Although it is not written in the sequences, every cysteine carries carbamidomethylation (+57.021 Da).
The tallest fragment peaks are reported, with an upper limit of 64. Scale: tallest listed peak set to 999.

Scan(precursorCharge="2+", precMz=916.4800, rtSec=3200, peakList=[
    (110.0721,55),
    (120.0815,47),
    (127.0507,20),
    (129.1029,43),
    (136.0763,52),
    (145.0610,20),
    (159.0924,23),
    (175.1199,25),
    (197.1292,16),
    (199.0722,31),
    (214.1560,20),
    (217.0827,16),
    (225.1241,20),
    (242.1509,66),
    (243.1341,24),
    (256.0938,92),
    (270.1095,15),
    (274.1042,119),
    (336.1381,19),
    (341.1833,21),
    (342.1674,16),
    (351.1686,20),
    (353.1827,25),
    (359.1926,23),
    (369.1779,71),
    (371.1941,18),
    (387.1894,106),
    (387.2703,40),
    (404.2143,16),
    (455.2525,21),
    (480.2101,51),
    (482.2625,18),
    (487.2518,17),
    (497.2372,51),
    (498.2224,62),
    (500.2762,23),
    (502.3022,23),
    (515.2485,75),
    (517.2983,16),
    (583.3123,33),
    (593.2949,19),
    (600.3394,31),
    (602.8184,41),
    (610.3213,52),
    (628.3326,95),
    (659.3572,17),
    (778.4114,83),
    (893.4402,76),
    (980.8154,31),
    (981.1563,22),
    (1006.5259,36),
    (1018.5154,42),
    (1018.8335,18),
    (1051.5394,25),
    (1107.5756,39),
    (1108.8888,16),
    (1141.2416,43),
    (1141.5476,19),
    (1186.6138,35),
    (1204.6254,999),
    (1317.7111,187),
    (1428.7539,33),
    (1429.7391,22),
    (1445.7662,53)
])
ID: GSELQLPTLDFEDVLR
Probability: 99%
Modifications: none; Precursor mass error: +5.0 ppm; Explained intensity: 80%; Backbone bonds with an ion: 12 of 15; Source protein: Gamma-butyrobetaine dioxygenase (BBOX1, O75936); Observed mass: 1830.945 Da
Identified fragments:
m/z 120.08: Imm-F
m/z 127.05: b2-18
m/z 145.06: b2
m/z 175.12: y1
m/z 199.07: int. SE-18
m/z 214.16: int. LQ-28
m/z 217.08: int. SE
m/z 225.12: int. EL-18
m/z 242.15: int. LQ
m/z 243.13: int. EL
m/z 256.09: b3-18
m/z 274.10: b3
m/z 353.18: int. ELQ-18
m/z 359.19: a4
m/z 369.18: b4-18
m/z 371.19: int. ELQ
m/z 387.19: b4
m/z 387.27: y3
m/z 487.25: a5
m/z 497.24: b5-18
m/z 498.22: b5-17
m/z 502.30: y4
m/z 515.25: b5
m/z 600.34: a6
m/z 602.82: y10^2+
m/z 610.32: b6-18
m/z 628.33: b6
m/z 659.36: y11^2+
m/z 778.41: y6
m/z 893.44: y7
m/z 1006.53: y8
m/z 1107.58: y9
m/z 1186.61: y10-18
m/z 1204.63: y10
m/z 1317.71: y11
m/z 1428.75: y12-17
m/z 1445.77: y12

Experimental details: Source species: Homo sapiens. Fragmentation mode: HCD.